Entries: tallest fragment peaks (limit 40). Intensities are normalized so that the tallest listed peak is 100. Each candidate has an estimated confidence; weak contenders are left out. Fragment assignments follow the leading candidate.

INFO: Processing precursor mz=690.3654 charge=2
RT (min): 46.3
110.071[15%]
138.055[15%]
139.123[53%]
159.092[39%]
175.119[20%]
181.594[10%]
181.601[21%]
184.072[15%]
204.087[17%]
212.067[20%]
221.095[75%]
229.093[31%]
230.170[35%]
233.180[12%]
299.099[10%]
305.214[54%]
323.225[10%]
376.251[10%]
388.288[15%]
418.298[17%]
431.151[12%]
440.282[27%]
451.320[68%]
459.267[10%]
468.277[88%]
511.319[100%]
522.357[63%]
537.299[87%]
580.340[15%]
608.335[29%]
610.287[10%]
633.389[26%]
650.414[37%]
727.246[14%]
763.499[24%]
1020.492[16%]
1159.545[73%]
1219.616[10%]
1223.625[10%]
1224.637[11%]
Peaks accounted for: y1 451.320; y2 522.357; y3 650.414; y4 763.499; b2 229.093; b4 431.151; y3-NH3 633.389; b2-NH3 212.067; b3-NH3 299.099; immonium W 159.092; cleaved tag 305.214
Sequence: NNSDWLQAK(+304.21)
Match confidence: confident, 99%
PTMs: a TMTpro tag on K9
Molecular formula: C54[13C]7H95N15[15N]2O19
Calculated mass: 1378.7166 Da
Error: -0.2 ppm
Share of listed intensity explained: 31%
Cleavages seen: 6 of 8
Protein: NAD-capped RNA hydrolase NUDT12 (Nudt12, Q9DCN1)
Residues: 134-142
Organism: Mus musculus
Measured neutral mass: 1378.716 Da

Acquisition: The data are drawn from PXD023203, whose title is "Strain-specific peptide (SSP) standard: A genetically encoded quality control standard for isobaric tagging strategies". Sampled organism(s): Mus musculus. Experimental condition: material: liver; mixed channels: liver from 8 mouse strains (129S1/SvImJ, A/J, C57BL/6J, CAST/EiJ, NOD/ShiLtJ, NZO/HlLtJ, PWK/PhJ, WSB/EiJ). Enzyme: trypsin. The instrument in this experiment was Orbitrap Eclipse; ions were fragmented by HCD.